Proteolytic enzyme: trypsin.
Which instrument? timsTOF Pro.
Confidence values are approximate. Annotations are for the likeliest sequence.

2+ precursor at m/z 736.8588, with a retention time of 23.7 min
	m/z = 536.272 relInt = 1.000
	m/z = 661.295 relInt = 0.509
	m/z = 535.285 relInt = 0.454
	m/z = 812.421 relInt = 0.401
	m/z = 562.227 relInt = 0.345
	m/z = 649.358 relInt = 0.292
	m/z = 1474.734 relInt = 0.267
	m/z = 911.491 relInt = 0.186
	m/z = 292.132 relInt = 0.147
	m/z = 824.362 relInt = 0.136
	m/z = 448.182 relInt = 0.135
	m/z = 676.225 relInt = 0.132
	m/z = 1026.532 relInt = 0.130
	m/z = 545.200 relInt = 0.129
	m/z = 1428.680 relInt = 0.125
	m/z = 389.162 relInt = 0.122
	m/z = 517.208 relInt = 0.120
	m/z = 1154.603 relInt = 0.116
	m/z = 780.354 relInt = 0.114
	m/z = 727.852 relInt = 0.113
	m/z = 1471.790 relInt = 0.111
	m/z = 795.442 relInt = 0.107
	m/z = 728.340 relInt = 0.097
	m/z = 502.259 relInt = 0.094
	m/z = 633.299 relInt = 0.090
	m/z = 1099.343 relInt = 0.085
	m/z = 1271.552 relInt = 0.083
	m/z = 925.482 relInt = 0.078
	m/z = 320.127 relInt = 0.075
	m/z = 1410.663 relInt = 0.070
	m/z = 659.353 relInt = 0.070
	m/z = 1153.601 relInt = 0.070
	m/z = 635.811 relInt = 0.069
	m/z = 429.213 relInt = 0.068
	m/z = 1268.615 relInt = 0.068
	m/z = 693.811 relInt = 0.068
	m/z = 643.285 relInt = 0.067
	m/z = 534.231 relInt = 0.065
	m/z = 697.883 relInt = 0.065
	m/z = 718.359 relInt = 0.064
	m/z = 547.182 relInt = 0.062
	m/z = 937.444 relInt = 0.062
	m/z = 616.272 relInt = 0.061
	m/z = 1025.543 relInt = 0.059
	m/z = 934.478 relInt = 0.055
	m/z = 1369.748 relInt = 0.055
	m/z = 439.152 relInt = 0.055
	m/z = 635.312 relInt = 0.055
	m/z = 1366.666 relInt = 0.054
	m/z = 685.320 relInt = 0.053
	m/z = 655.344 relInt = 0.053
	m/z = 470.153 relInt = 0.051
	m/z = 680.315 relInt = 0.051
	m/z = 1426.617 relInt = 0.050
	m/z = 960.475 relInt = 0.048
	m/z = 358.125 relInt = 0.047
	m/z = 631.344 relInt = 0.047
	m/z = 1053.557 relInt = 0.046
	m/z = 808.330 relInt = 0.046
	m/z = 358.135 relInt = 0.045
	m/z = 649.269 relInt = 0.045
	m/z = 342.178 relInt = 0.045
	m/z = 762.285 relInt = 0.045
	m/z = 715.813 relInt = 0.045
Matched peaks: [(536.272, "y4"), (649.358, "y5"), (812.421, "y6"), (911.491, "y7"), (1025.543, "y8"), (1153.601, "y9"), (1268.615, "y10"), (320.127, "b2"), (448.182, "b3"), (562.227, "b4"), (661.295, "b5"), (824.362, "b6"), (937.444, "b7"), (631.344, "y5-H2O"), (545.200, "b4-NH3"), (643.285, "b5-H2O"), (292.132, "a2"), (534.231, "a4"), (633.299, "a5"), (727.852, "precursor-H2O(2+)"), (728.340, "precursor-NH3(2+)"), (342.178, "internal-QNV"), (358.135, "internal-DQN")]
Rank 1: [+57.0215]-FDQNVYLPYEK
Probability: 0.80
Close rivals: FD[+57.0215]QNVYLPYEK - 0.05
The site of the modification is ambiguous.
Observed mass: 1471.703 Da